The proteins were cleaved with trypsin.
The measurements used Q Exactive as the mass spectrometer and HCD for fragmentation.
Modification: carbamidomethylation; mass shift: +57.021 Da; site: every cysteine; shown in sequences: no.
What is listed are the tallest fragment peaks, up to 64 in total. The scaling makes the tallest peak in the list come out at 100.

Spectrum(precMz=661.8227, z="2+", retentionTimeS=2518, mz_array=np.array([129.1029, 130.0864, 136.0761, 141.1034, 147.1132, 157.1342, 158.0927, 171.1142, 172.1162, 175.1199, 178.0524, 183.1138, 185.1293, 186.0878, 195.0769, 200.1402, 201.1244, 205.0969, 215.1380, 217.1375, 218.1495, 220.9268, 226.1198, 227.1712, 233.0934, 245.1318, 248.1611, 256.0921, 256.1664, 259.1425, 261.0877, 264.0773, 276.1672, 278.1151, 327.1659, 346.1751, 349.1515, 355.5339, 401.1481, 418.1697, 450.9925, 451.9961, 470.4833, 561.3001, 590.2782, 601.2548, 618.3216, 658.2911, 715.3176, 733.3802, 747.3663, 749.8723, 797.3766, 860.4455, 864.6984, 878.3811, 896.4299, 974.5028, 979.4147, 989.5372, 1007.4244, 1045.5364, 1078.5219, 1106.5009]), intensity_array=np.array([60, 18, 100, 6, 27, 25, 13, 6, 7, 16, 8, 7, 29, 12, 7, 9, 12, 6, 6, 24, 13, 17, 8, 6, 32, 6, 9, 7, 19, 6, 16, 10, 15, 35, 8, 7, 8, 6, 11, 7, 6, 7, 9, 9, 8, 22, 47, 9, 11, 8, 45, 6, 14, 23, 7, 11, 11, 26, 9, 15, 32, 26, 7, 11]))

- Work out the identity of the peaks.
  136.0761 -> immonium Y; 158.0927 -> y1-NH3; 175.1199 -> y1; 259.1425 -> y2-NH3; 261.0877 -> b2-NH3; 276.1672 -> y2; 278.1151 -> b2; 349.1515 -> b3; 561.3001 -> y5; 618.3216 -> y6; 747.3663 -> y7; 860.4455 -> y8; 974.5028 -> y9; 1045.5364 -> y10

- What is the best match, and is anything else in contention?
  1. YNANLEGGVETR (confidence 99%)

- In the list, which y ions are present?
  y1, y2, y5, y6, y7, y8, y9 and y10.